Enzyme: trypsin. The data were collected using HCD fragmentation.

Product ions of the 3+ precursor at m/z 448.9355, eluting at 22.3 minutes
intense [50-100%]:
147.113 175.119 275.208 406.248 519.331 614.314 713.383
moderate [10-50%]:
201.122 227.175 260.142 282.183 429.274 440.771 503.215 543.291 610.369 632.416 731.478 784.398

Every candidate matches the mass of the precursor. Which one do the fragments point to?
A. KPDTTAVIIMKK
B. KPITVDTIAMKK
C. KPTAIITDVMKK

A; KPDTTAVIIMKK.

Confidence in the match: firm
Fragment ions: 614.314 [b6] | 713.383 [b7] | 519.331 [y4] | 147.113 [y1] | 406.248 [y3] | 275.208 [y2] | 260.142 [internal MK] | 632.416 [y5] | 227.175 [internal II] | 731.478 [y6]